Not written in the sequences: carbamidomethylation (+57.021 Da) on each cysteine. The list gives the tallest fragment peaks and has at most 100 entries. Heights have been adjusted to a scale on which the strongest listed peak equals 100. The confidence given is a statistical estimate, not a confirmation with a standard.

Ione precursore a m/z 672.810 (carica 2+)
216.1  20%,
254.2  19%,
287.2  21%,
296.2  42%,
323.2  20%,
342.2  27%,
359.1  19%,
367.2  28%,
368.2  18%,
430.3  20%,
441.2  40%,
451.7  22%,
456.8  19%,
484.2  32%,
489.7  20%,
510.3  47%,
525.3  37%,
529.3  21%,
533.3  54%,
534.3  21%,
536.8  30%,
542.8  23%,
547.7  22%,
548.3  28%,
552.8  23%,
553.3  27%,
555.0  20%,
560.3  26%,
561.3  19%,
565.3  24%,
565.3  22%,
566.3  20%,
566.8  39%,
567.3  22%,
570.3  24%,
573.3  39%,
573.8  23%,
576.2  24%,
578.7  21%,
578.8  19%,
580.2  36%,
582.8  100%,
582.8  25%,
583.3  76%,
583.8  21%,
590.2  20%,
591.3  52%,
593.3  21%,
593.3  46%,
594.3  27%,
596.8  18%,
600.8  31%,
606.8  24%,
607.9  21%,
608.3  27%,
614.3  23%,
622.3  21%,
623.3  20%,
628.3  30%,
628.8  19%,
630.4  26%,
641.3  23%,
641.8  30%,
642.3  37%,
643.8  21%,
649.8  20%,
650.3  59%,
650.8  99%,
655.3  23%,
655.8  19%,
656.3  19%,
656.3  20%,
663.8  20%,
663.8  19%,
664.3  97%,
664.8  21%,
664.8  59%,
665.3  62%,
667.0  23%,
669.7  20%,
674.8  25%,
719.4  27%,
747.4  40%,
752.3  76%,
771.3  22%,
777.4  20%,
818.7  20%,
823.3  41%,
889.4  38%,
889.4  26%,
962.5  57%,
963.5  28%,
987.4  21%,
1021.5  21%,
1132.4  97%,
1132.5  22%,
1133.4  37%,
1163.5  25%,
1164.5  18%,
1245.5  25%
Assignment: VLENHPGTNSNY
Chance of being right: 0.99
Elemental formula: C57H85N17O21
Calculated mass: 1343.6106 Da
Share of listed intensity explained: 22%
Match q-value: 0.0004
Source protein: Heterochromatin protein 1-binding protein 3 (HP1BP3, Q5SSJ5)
Protein positions: 368-379
Taxon: Homo sapiens
Precursor neutral mass: 1343.605 Da
Order not fixed by the main ion series: T8-N9
Fragment matches:
296.2  y(2)
342.2  b(3)
525.3  b(10)^2
565.3  a(5)
566.8  y(10)^2
576.2  b(5)-17
593.3  b(5)
655.3  y(6)
663.8  precursor-18^2
747.4  b(7)
752.3  y(7)
889.4  y(8)
962.5  b(9)
963.5  b(9)+i
1132.4  y(10)
1163.5  b(11)
1164.5  b(11)+i
1245.5  y(11)

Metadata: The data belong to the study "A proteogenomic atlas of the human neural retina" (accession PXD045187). The sample derives from Homo sapiens. Sample details: material: neural retina; clinical group: healthy (no visual impairment). The peptides result from digestion with chymotrypsin. Analysis was carried out on timsTOF Pro 2. Fragment masses are of low resolution, good to about 0.5 m/z.